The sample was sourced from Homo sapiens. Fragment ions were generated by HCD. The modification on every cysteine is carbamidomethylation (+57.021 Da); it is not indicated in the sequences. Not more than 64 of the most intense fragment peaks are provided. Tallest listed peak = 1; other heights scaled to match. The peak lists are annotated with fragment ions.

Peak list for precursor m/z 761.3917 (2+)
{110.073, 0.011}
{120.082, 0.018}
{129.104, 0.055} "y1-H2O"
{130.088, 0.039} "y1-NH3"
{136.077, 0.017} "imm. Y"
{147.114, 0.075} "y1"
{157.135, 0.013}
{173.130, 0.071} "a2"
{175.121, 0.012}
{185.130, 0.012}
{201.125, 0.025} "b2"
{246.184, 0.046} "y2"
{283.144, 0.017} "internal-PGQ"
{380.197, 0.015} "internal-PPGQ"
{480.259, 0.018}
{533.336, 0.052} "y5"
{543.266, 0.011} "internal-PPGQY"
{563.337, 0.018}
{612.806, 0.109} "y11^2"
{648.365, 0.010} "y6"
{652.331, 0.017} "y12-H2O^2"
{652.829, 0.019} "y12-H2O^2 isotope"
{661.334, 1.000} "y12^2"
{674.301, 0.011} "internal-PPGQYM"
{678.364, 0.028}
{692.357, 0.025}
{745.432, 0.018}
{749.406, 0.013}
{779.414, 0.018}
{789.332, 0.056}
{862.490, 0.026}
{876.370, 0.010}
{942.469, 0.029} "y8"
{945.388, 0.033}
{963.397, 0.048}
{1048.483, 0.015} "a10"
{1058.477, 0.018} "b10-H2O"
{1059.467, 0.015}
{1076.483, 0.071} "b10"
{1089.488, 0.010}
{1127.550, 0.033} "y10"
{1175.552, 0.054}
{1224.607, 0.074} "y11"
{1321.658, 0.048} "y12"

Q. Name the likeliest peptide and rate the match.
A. SIPPGQYMDSSLVK
P(correct): 99%
Alternatives: none

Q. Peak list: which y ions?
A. y1, y2, y5, y6, y8, y10, y11 and y12.

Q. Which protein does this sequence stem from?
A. Cyclin-dependent kinase 1 (CDK1, P06493), residues 93 to 106.

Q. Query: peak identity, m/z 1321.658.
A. The annotation at m/z 1321.658 is y12, which stands for the last 12 residues (PPGQYMDSSLVK), charge 1+.